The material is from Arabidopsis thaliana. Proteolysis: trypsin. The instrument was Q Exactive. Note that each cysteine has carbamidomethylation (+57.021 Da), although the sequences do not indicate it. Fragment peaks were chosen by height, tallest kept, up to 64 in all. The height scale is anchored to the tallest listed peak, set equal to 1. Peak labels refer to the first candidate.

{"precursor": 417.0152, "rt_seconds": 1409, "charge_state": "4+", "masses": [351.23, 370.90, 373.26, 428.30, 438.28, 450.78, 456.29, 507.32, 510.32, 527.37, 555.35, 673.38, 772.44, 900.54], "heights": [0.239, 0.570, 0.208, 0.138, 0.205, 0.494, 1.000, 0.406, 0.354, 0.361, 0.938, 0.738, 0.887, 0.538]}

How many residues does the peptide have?
Residue count: 14.

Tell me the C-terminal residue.
Arginine, i.e. R.

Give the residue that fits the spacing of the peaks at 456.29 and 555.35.
The gap amounts to 99.06; the matching residue is valine (V) at residue mass 99.07.

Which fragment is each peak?
510.32	y4
673.38	y5 +Y
772.44	y6 +V
900.54	y7 +K
450.78	y7^2
507.32	y8^2 +L
370.90	y9^3 +P
456.29	b4
555.35	b5 +V
438.28	b4-18
527.37	a5

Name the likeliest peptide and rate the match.
VRVTVPLKVYHVVR, 0.99

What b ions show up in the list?
b4 and b5.

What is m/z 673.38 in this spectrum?
At m/z 673.38 the ion is y5, which denotes the last 5 residues (YHVVR), charge 1+.

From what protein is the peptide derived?
Ferredoxin-thioredoxin reductase subunit A2, chloroplastic (FTRA2, Q8LBP6), residues 110 to 123.

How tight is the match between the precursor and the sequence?
From the calculated m/z, 417.0135, an error of +4.0 ppm follows.